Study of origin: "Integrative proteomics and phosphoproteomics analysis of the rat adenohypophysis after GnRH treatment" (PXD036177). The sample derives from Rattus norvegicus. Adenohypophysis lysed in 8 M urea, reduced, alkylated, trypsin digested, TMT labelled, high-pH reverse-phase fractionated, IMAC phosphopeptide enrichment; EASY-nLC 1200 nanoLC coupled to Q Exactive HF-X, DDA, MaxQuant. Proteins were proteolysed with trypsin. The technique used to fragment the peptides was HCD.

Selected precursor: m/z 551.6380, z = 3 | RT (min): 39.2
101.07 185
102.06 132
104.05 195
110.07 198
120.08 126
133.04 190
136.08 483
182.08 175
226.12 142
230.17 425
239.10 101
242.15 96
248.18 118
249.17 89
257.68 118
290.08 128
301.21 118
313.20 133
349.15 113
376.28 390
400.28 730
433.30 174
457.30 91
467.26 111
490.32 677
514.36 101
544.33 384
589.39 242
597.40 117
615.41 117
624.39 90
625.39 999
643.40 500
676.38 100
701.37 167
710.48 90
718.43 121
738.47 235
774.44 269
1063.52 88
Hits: {"(+229.16)-INSVMC(+57.02)EVNK(+229.16) picked at isotope +1": 0.90}
Modifications: a TMT 6/10/11-plex tag on the N-terminus, carbamidomethylation on C6 and a TMT 6/10/11-plex tag on K10
Calculated monoisotopic mass: 1650.8839 Da
Share of listed intensity explained: 55%
Interpreted peaks:
101.07 185 unknown
102.06 132 immonium E
104.05 195 immonium M
110.07 198 unknown
120.08 126 unknown
133.04 190 immonium C(cam)
136.08 483 unknown
182.08 175 unknown
226.12 142 unknown
230.17 425 cleaved tag
239.10 101 unknown
242.15 96 unknown
248.18 118 unknown
249.17 89 unknown
257.68 118 unknown
290.08 128 int. C(+57.02)E
301.21 118 unknown
313.20 133 unknown
349.15 113 unknown
376.28 390 y1
400.28 730 unknown
433.30 174 unknown
457.30 91 b2
467.26 111 unknown
490.32 677 y2
514.36 101 unknown
544.33 384 b3
589.39 242 y3
597.40 117 unknown
615.41 117 a4
624.39 90 unknown
625.39 999 b4-H2O
643.40 500 b4
676.38 100 unknown
701.37 167 unknown
710.48 90 unknown
718.43 121 y4
738.47 235 unknown
774.44 269 b5
1063.52 88 b7